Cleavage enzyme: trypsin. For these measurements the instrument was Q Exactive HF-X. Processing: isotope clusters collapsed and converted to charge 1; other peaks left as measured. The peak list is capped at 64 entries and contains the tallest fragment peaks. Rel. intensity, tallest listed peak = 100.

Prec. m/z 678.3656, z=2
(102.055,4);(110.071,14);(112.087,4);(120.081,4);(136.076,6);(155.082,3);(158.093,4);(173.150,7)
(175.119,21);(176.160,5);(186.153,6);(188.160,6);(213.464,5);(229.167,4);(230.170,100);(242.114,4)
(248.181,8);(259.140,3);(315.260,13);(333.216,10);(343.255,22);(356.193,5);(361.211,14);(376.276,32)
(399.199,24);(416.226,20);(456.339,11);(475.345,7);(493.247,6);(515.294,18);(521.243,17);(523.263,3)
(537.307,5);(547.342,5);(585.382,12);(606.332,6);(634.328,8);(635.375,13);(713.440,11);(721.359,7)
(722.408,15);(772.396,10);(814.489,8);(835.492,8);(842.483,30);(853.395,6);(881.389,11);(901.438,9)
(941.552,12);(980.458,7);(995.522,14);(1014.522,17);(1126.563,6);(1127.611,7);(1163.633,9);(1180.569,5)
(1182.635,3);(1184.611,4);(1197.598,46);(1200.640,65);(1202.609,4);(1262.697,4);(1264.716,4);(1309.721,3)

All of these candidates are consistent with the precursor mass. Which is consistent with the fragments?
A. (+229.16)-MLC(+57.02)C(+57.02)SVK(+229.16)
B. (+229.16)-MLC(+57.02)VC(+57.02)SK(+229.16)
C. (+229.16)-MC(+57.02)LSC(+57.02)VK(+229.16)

(C)
Matched b and y ions by option: 8 for A, 6 for B and 12 for C.

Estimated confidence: firm, 99%
Labelled peaks: 230.170 tag ion, 376.276 y1, 521.243 b2, 722.408 y4, 361.211 b1, 995.522 y6, 635.375 y3, 881.389 b5, 333.216 a1, 835.492 y5, 634.328 b3, 721.359 b4, 475.345 y2, 980.458 b6, 493.247 a2, 853.395 a5, 606.332 a3